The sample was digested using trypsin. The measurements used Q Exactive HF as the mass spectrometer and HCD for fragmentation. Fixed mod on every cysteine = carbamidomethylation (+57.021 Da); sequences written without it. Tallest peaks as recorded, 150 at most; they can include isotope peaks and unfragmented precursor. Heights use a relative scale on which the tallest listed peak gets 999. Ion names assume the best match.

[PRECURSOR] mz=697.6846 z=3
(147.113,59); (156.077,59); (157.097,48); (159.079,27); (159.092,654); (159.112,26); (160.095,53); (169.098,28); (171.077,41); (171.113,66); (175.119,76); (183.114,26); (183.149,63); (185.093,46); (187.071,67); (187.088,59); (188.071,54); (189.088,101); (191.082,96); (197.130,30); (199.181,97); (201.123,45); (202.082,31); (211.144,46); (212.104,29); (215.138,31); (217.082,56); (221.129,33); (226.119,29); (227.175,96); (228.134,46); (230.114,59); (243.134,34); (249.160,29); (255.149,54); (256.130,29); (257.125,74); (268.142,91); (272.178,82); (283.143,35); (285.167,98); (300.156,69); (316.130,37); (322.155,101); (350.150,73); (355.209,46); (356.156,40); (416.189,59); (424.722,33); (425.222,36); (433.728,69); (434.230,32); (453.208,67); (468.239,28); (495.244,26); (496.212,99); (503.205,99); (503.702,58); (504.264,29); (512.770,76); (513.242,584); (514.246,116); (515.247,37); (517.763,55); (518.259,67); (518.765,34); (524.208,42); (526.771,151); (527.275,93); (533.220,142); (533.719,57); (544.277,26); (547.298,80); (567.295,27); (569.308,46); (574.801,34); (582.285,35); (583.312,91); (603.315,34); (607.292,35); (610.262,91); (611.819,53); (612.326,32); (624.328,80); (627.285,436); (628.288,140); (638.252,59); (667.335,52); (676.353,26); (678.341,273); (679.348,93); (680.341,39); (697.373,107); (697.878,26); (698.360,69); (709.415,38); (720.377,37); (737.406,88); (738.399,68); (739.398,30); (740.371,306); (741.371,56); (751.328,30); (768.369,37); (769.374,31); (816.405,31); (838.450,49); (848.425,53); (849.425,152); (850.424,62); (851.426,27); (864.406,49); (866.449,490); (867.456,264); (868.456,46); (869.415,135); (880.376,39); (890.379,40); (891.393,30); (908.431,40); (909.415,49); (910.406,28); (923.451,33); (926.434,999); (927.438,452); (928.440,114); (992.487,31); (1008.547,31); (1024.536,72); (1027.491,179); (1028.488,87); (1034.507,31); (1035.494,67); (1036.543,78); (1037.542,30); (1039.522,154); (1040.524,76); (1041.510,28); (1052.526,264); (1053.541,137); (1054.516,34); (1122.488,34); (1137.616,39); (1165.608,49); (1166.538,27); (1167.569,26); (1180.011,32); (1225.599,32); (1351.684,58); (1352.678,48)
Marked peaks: y1 +R 175.119, y4 +SN[-17.0265]G 416.189, y5 +P 513.242, y5²⁺ 257.125, y6 +N 627.285, y7 +I 740.371, y8 +E 869.415, y9 +G 926.434, y10 +I 1039.522, y11 +W 1225.599, b2 +QR 285.167, b5 +PGQ 567.295, b6 +G 624.328, b7 +L 737.406, b8 +E 866.449, b8²⁺ 433.728, b9 +W 1052.526, b9²⁺ 526.771, b10 +I 1165.608, b10²⁺ 583.312, b11²⁺ +G 611.819, b12 +E 1351.684, y5-NH3 496.212, y6-NH3 610.262, y9-H2O 908.431, y9-NH3 909.415, b2-NH3 268.142, b6-NH3 607.292, b7-NH3 720.377, b8-NH3 849.425, b8-H2O²⁺ 424.722, b9-NH3 1035.494, b9-H2O²⁺ 517.763, b9-NH3²⁺ 518.259, b10-NH3²⁺ 574.801, b12-H2O²⁺ 667.335, a7 709.415, a8 838.450, a9 1024.536, a10 1137.616, int PS-CO 157.097, int GL 171.113, int PS 185.093, int GE 187.071, int NP 212.104, int LE-CO 215.138, int IN 228.134, int LE 243.134, int PGQ 283.143, int GLE 300.156, int EW 316.130, int PGQGLE 582.285, imm. W 159.092, imm. W 13C 160.095, b8-H2O²⁺ 13C 425.222, b8²⁺ 13C 434.230, y5 13C 514.246, y5 13C2 515.247, b9-NH3²⁺ 13C 518.765, b9²⁺ 13C 527.275, b11²⁺ 13C 612.326, y6 13C 628.288, y7 13C 741.371, b8-NH3 13C 850.424, b8-NH3 13C2 851.426, b8 13C 867.456, b8 13C2 868.456, y9 13C 927.438, y9 13C2 928.440, y10 13C 1040.524, b12 13C 1352.678
Proposed sequence: QRPGQGLEWIGEINPSN[-17.0265]GR
ID confidence: favoured
Lower-ranked matches: -